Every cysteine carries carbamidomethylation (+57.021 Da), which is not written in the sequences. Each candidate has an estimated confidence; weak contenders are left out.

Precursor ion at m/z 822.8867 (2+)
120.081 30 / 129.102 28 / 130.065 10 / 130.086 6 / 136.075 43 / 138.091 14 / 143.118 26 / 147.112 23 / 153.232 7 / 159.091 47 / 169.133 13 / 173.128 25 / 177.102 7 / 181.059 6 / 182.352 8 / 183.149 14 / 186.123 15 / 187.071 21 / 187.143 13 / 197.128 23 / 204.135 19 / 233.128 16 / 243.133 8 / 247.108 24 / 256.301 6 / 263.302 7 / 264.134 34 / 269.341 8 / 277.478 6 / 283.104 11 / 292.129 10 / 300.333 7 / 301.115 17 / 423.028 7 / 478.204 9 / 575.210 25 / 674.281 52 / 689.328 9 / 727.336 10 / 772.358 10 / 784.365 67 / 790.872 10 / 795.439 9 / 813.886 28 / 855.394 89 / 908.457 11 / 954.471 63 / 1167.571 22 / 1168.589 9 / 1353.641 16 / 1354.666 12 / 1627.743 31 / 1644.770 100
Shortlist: {"QYGENVVAGFS(fo)NFGK": "strong"}
Modified residues: formylation on S11 | Elemental formula: C74H105N19O24 | Theoretical neutral mass: 1643.7580 Da | Mass error: +0.5 ppm | Share of listed intensity explained: 65% | From protein: Subtilase family protein (SAMN05444388_101751, A0A1M5H8U8) | Position in protein: 420-434
Fragment ions:
| m/z | ion |
|---|---|
| 1644.770 | p |
| 855.394 | y8 |
| 784.365 | y7 |
| 954.471 | y9 |
| 674.281 | b6-NH3 |
| 136.075 | immonium Y |
| 264.134 | a2 |
| 120.081 | immonium F |
| 129.102 | y1-H2O |
| 813.886 | p-H2O++ |
| 575.210 | b5-NH3 |
| 147.112 | y1 |
| 1167.571 | y11 |
| 187.071 | GE internal |
| 204.135 | y2 |
| 301.115 | GEN internal |
| 1353.641 | y13 |
| 186.123 | y2-H2O |
| 283.104 | GEN-H2O internal |
| 772.358 | b7-H2O |
| 727.336 | y6 |
| 292.129 | b2 |
| 130.086 | y1-NH3 |

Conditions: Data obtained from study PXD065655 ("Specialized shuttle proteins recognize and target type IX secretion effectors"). The sample originates from Flavobacterium johnsoniae. Recorded for this sample: strain: CJ1827 (streptomycin-resistant derivative of ATCC 17061); material: cell lysate; medium: Casitone Yeast Extract (CYE); extract: anti-GFP co-immunoprecipitation after DSSO cross-linking. Proteins were digested with trypsin. Which instrument? Q Exactive Plus. Processing: isotope clusters collapsed and converted to charge 1; other peaks left as measured.